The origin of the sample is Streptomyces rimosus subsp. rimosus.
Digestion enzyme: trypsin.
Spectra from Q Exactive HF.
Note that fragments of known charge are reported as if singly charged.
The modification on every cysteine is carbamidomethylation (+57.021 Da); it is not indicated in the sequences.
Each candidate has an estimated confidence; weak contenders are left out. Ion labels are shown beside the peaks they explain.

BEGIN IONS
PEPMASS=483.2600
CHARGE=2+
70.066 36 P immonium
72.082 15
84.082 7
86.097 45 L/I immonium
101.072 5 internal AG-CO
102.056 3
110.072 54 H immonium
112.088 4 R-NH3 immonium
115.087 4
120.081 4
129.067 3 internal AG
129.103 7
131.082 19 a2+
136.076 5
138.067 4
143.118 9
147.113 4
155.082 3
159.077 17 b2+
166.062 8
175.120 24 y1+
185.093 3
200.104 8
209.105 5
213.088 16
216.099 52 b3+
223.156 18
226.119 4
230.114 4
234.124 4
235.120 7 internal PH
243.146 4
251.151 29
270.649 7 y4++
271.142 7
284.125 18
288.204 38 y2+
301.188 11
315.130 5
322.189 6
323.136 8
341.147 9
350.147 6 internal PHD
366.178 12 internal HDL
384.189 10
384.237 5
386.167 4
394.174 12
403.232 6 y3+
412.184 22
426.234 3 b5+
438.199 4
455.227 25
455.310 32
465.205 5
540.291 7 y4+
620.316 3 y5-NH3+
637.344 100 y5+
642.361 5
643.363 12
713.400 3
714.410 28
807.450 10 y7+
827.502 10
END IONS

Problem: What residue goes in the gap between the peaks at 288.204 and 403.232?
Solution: Spacing 115.028 -> aspartate (D), residue mass 115.027.

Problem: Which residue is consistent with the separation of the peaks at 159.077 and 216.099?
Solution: Gap 57.022: glycine (G), residue mass 57.021.

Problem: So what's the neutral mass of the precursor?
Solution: Evaluating 2 × (m/z − 1.00728) gives 964.505 Da.

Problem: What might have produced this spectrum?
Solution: SAGLPHDLR 0.99

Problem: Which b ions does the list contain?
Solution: b2, b3 and b5.

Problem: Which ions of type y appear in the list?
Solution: y1, y2, y3, y4, y5 and y7.

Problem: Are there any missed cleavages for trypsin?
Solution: None present.